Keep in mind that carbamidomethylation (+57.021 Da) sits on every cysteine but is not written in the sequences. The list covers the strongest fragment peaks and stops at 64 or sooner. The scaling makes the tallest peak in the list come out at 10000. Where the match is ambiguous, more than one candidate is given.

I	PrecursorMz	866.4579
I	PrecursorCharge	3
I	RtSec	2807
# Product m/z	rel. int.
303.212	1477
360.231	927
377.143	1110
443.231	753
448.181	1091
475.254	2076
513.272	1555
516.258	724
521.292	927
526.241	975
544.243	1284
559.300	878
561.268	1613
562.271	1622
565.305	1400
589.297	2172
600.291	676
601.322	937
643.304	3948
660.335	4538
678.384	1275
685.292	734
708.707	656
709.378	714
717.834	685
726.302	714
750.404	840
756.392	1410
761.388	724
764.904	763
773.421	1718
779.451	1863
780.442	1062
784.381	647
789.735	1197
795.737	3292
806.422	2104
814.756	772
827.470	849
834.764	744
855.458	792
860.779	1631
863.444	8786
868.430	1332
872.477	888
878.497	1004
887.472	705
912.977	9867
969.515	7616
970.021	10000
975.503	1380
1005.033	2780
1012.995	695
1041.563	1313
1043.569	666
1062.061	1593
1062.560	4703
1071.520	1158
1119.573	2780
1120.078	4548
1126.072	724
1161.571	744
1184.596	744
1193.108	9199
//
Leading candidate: VIFDNALVNNVDEIYVTIFDKR
Conf.: 99%
Close rivals: none found
Mods: none | Formula: C119H185N29O36 | Mass error: -0.7 ppm | Backbone bonds with an ion: 14 of 21 | Observed mass: 2596.352 Da
Marked peaks: [(303.212, "y2"), (360.231, "b3"), (377.143, "int FDN"), (448.181, "int FDNA"), (475.254, "b4"), (521.292, "y8^2+"), (565.305, "y4"), (589.297, "b5"), (643.304, "b6-NH3"), (660.335, "b6"), (678.384, "y5"), (756.392, "b7-NH3"), (773.421, "b7"), (779.451, "y6"), (795.737, "y20^3+"), (806.422, "y13^2+"), (855.458, "b8-NH3"), (860.779, "parent-NH3^3+"), (863.444, "y14^2+"), (872.477, "b8"), (878.497, "y7"), (912.977, "y15^2+"), (969.515, "y16^2+"), (970.021, "y16^2+ M+1"), (1005.033, "y17^2+"), (1041.563, "y8"), (1062.061, "y18^2+"), (1119.573, "y19^2+"), (1120.078, "y19^2+ M+1"), (1184.596, "y20-NH3^2+"), (1193.108, "y20^2+")]

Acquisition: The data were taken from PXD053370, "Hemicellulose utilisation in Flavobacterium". This one is from Flavobacterium sp. F52. The proteins underwent trypsin digestion. Instrument for these spectra: Orbitrap Fusion.